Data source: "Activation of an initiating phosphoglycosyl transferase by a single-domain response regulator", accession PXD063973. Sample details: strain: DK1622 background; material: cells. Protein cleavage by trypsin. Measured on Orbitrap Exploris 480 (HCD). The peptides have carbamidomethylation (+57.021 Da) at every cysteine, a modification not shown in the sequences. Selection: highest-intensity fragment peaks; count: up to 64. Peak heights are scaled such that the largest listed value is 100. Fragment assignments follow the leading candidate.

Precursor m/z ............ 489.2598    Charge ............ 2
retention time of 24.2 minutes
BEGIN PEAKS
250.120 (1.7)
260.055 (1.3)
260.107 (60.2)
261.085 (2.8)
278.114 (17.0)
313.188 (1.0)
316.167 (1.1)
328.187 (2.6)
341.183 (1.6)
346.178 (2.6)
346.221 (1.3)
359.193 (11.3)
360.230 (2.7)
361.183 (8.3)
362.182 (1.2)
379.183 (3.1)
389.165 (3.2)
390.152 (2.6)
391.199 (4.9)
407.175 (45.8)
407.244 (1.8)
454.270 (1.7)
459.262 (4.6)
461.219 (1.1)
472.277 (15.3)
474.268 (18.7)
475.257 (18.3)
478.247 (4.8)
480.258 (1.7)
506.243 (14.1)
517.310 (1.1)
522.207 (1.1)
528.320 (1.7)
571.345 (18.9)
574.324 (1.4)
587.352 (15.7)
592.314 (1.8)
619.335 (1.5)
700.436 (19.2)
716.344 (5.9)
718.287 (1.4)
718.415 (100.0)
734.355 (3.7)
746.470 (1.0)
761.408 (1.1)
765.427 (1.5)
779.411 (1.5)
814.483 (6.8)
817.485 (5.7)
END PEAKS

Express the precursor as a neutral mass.
The m/z less the proton mass (1.00728), all multiplied by 2, is 976.505 Da.

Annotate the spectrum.
359.193 [y3], 472.277 [y4], 571.345 [y5], 718.415 [y6], 817.485 [y7], 260.107 [b2], 407.175 [b3], 506.243 [b4], 734.355 [b6], 341.183 [y3-H2O], 454.270 [y4-H2O], 389.165 [b3-H2O], 716.344 [b6-H2O], 379.183 [a3], 478.247 [a4], 480.258 [p-H2O++], 328.187 [int(VID)], 360.230 [int(FVI)], 475.257 [int(FVID)]

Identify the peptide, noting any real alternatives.
CVFVIDPK (99%)

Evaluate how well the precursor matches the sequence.
The calculated value is m/z 489.2599, and the resulting error is -0.1 ppm.